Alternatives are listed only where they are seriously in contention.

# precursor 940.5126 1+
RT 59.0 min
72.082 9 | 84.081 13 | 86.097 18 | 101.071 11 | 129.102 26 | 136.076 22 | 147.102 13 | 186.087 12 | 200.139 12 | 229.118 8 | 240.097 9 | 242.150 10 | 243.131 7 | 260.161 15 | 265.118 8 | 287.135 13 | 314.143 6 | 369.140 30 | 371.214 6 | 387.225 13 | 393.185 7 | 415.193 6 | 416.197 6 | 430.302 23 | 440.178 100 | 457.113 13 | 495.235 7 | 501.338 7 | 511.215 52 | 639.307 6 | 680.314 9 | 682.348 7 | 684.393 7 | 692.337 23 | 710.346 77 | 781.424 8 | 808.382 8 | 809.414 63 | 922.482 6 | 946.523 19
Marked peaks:
430.302  y4
501.338  y5 +A
369.140  b3 +(-17.03)-QEQ
440.178  b4 +A
511.215  b5 +A
639.307  b6 +K
710.346  b7 +A
809.414  b8 +V
692.337  b7-H2O
682.348  a7
781.424  a8
200.139  int(AK)
72.082  immonium V
84.081  immonium K-NH3
86.097  immonium L/I
101.071  immonium Q
Match: (-17.03)-QEQAAKAVL [firm, 98%]
Elemental formula: C41H69N11O14
Intensity explained: 64%
Bonds covered: 6 of 8
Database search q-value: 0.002
Species: Homo sapiens
Measured neutral mass: 939.505 Da

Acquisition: The analysed material came from Homo sapiens. The study asks how the aminopeptidase ERAP2 shapes the peptide repertoire presented by HLA-B*40:02, an MHC class I allele linked to ankylosing spondylitis. HLA-B*40:02-bound peptides from wild-type and CRISPR ERAP2-knockout C1R-B*40:02 transfectant cells were compared by label-free quantitative LC-MS/MS, with three independent preparations per cell line. Sample details: strain: HMy2.C1R transfected with HLA-B*40:02; material: B lymphoblastoid cells; extract: HLA class I-bound peptides (W6/32 immunoaffinity, acid elution). These peptides were analyzed without prior protease digestion. Precursors were fragmented using HCD; instrument: Q Exactive.